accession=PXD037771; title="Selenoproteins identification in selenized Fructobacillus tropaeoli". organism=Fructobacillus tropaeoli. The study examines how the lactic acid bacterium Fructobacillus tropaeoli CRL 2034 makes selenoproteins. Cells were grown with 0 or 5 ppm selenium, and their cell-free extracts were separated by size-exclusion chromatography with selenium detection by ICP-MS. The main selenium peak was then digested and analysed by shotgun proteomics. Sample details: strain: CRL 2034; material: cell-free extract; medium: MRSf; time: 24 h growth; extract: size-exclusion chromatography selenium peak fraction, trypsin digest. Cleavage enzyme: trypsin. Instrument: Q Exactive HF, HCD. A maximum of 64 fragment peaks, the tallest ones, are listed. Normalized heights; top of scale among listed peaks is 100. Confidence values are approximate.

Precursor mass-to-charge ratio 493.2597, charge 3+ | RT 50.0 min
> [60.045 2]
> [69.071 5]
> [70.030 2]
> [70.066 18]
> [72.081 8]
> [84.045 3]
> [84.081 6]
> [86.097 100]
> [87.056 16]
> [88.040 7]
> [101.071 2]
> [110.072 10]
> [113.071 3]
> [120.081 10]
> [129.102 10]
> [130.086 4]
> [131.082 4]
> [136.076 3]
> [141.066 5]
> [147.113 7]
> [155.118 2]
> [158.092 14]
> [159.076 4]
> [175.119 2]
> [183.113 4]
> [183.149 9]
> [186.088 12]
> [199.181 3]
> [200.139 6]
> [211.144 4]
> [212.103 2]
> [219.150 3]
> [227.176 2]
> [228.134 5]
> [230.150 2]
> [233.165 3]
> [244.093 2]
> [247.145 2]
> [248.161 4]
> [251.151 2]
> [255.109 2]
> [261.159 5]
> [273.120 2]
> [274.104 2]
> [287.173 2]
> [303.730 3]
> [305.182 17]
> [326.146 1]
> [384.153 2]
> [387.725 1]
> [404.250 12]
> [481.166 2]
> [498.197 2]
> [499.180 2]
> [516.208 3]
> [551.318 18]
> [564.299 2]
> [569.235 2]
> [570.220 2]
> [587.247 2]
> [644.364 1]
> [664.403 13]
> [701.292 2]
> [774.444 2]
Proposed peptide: NASADGANILFVGTK
Est. probability: 99%
Bonds covered: 11 of 14
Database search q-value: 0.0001
Taxon: Fructobacillus tropaeoli
Neutral mass: 1476.757 Da
Stretches of unproven order: N1-A2, A4-G6
Identified fragments:
60.045  imm. S
72.081  imm. V
84.081  imm. K-NH3
86.097  imm. L/I
87.056  a1
88.040  imm. D
120.081  imm. F
129.102  y1-H2O
130.086  y1-NH3
131.082  internal AS-CO
141.066  internal AS-H2O
147.113  y1
158.092  a2
159.076  internal AS
186.088  b2
199.181  internal IL-CO
200.139  internal NI-CO
219.150  internal FV-CO
227.176  internal IL
228.134  internal NI
230.150  y2-H2O
233.165  internal LF-CO
244.093  internal ADG
247.145  internal FV
248.161  y2
255.109  b3-H2O
261.159  internal LF
273.120  b3
274.104  internal SAD
287.173  y3-H2O
305.182  y3
326.146  b4-H2O
404.250  y4
498.197  b6-H2O
499.180  b6-NH3
516.208  b6
551.318  y5
569.235  b7-H2O
570.220  b7-NH3
587.247  b7
664.403  y6
701.292  b8